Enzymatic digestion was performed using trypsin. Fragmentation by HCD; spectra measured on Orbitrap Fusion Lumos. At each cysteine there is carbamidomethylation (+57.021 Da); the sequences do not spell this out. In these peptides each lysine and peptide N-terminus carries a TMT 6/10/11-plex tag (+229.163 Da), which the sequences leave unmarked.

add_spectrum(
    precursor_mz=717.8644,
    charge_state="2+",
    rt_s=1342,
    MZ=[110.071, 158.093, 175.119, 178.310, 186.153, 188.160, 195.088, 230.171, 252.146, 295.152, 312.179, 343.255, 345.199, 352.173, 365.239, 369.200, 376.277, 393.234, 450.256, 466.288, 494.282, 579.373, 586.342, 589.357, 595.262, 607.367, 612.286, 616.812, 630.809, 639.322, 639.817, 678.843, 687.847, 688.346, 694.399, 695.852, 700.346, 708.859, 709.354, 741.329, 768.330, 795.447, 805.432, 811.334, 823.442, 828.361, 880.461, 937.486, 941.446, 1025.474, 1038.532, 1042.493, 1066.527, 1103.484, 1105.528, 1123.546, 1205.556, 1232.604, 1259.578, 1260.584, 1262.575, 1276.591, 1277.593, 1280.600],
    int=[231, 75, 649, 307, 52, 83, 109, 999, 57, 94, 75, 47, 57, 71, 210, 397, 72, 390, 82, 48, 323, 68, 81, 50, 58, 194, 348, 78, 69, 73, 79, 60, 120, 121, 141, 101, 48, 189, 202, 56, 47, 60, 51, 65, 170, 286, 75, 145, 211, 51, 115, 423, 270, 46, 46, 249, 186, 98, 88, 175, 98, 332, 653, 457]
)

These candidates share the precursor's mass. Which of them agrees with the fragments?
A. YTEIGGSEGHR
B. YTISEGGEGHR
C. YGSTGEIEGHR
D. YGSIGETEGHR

B, namely YTISEGGEGHR.

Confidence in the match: 0.99
Annotation: 110.071 is imm. H, 158.093 is y1-NH3, 175.119 is y1, 195.088 is int GH, 230.171 is tag ion, 295.152 is y2-NH3, 312.179 is y2, 352.173 is y3-NH3, 365.239 is a1, 369.200 is y3, 393.234 is b1, 466.288 is a2, 494.282 is b2, 579.373 is a3, 589.357 is b3-H2O, 595.262 is y6-NH3, 607.367 is b3, 612.286 is y6, 630.809 is b10(2+), 694.399 is b4, 708.859 is p-H2O(2+), 709.354 is p-NH3(2+), 741.329 is y7, 795.447 is a5, 805.432 is b5-H2O, 811.334 is y8-NH3, 823.442 is b5, 828.361 is y8, 880.461 is b6, 937.486 is b7, 941.446 is y9, 1025.474 is y10-NH3, 1038.532 is a8, 1042.493 is y10, 1066.527 is b8, 1123.546 is b9